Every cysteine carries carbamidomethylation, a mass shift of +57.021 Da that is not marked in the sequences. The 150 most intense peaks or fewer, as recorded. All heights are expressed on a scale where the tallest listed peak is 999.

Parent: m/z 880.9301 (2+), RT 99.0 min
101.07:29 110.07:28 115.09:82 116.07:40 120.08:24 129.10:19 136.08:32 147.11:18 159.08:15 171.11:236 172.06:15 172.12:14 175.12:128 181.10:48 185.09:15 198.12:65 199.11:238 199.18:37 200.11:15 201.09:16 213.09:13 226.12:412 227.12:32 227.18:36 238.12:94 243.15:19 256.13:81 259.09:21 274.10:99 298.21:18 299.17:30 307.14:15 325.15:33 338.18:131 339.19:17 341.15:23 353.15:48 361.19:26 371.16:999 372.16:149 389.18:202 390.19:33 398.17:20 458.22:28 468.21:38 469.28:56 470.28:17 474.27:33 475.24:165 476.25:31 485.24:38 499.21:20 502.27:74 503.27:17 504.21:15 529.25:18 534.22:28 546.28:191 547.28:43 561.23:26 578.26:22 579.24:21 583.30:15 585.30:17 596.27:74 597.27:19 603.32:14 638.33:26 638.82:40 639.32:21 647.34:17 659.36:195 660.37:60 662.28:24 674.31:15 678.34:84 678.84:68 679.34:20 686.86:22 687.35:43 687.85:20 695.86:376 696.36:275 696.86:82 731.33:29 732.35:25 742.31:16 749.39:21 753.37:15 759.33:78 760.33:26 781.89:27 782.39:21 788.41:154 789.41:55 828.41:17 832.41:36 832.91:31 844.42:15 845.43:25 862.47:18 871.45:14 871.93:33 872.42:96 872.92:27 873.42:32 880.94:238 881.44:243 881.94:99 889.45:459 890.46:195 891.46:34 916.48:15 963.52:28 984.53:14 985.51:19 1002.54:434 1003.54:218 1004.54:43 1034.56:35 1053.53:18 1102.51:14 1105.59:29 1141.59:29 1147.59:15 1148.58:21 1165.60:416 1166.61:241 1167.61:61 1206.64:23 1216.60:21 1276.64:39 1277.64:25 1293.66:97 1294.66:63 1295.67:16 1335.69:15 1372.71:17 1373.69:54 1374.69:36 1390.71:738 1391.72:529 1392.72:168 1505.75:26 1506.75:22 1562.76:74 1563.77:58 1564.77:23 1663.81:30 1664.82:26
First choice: PTGDPQYLTELAHYR, 0.99
Modifications: none | Formula: C79H117N21O25 | Calculated monoisotopic mass: 1759.8529 Da | Explained intensity: 90% | Backbone bonds with an ion: 14 of 14 | Protein match: Large ribosomal subunit protein uL4m (MRPL4, Q9BYD3) | Position in protein: 196-210 | Neutral mass: 1759.846 Da | Residues the ladder does not order: none
Peak annotations: 101.07 is imm Q, 110.07 is imm H, 136.08 is imm Y, 159.08 is internal TG, 171.11 is a(2), 172.12 is a(2) M+1, 175.12 is y(1), 181.10 is b(2)-H2O, 185.09 is internal DP-CO, 198.12 is internal PQ-CO, 199.11 is b(2), 200.11 is b(2) M+1, 213.09 is internal DP, 226.12 is internal PQ, 227.12 is internal PQ M+1, 238.12 is b(3)-H2O, 256.13 is b(3), 274.10 is internal TGD, 338.18 is y(2), 339.19 is y(2) M+1, 341.15 is internal DPQ, 353.15 is b(4)-H2O, 371.16 is b(4), 372.16 is b(4) M+1, 389.18 is internal PQY, 390.19 is internal PQY M+1, 398.17 is internal GDPQ, 458.22 is y(3)-NH3, 468.21 is b(5), 475.24 is y(3), 476.25 is y(3) M+1, 502.27 is internal PQYL, 503.27 is internal PQYL M+1, 504.21 is internal DPQY, 529.25 is y(4)-NH3, 546.28 is y(4), 547.28 is y(4) M+1, 578.26 is b(6)-H2O, 579.24 is b(6)-NH3, 583.30 is y(9)²⁺, 596.27 is b(6), 597.27 is b(6) M+1, 603.32 is internal PQYLT, 638.33 is y(10)-H2O²⁺, 638.82 is y(10)-NH3²⁺, 639.32 is y(10)-NH3²⁺ M+1, 647.34 is y(10)²⁺, 659.36 is y(5), 660.37 is y(5) M+1, 686.86 is y(11)-H2O²⁺, 687.35 is y(11)-NH3²⁺, 687.85 is y(11)-NH3²⁺ M+1, 695.86 is y(11)²⁺, 696.36 is y(11)²⁺ M+1, 696.86 is y(11)²⁺ M+2, 731.33 is a(7), 732.35 is internal PQYLTE, 742.31 is b(7)-NH3, 753.37 is y(12)²⁺, 759.33 is b(7), 760.33 is b(7) M+1, 781.89 is y(13)²⁺, 782.39 is y(13)²⁺ M+1, 788.41 is y(6), 789.41 is y(6) M+1, 832.41 is y(14)²⁺, 832.91 is y(14)²⁺ M+1, 844.42 is a(8), 871.45 is y(7)-H2O, 871.93 is prec-H2O²⁺, 872.42 is b(8), 873.42 is b(8) M+1, 880.94 is prec²⁺, 881.44 is prec²⁺ M+1, 881.94 is prec²⁺ M+2, 889.45 is y(7), 890.46 is y(7) M+1, 891.46 is y(7) M+2, 984.53 is y(8)-H2O, 985.51 is y(8)-NH3, 1002.54 is y(8), 1003.54 is y(8) M+1, 1004.54 is y(8) M+2, 1102.51 is b(10), 1147.59 is y(9)-H2O, 1148.58 is y(9)-NH3, 1165.60 is y(9), 1166.61 is y(9) M+1, 1167.61 is y(9) M+2, 1276.64 is y(10)-NH3, 1277.64 is y(10)-NH3 M+1, 1293.66 is y(10), 1294.66 is y(10) M+1, 1295.67 is y(10) M+2, 1372.71 is y(11)-H2O, 1373.69 is y(11)-NH3, 1374.69 is y(11)-NH3 M+1, 1390.71 is y(11), 1391.72 is y(11) M+1, 1392.72 is y(11) M+2, 1505.75 is y(12), 1506.75 is y(12) M+1, 1562.76 is y(13), 1563.77 is y(13) M+1, 1564.77 is y(13) M+2, 1663.81 is y(14), 1664.82 is y(14) M+1

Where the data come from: The biological source of the sample is Homo sapiens. Recorded for this sample: material: bladder tissue; method: LC-MS/MS, Q Exactive HF. Fragmentation = HCD.